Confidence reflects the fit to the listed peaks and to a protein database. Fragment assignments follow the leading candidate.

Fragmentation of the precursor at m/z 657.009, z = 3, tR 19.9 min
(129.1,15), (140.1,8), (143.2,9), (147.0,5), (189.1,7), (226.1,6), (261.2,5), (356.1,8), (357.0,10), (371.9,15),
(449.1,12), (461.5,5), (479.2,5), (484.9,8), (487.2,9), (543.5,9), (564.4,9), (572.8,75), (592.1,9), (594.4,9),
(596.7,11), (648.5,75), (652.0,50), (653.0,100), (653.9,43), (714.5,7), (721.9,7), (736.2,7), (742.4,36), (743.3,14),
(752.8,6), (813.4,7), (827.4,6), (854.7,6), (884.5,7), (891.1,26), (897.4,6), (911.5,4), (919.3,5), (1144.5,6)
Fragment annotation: 147.0 (y(1) +K), 487.2 (y(5)), 742.4 (y(8) +PSA), 371.9 (y(8) 2+), 813.4 (y(9) +A), 884.5 (y(10) +A), 891.1 (y(18) 2+), 594.4 (y(18) 3+), 189.1 (b(2) +ST), 479.2 (b(9) 2+), 543.5 (b(10) 2+ +Q), 129.1 (y(1)-H2O), 743.3 (y(8) iso1)
Top hit: STPTRGQTQQAAPSAPGSVK, probable, 90%
Modified residues: none
Theoretical neutral mass: 1968.0025 Da
Explained intensity: 25%
Bond coverage: 7 of 19

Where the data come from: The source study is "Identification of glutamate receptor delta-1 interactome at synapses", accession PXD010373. The analysed material came from Mus musculus. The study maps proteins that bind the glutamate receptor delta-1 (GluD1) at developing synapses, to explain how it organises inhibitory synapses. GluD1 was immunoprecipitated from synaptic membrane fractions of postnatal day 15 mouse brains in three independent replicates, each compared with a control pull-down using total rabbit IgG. Sample conditions: strain: Swiss; material: brain synaptic membrane fraction; time: postnatal day 15; extract: immunoprecipitation, on-bead tryptic digest. Proteins were subjected to digestion with trypsin. Spectra were recorded on Orbitrap Fusion Lumos using HCD fragmentation. Low-resolution MS/MS; allow 0.5 m/z on fragment masses.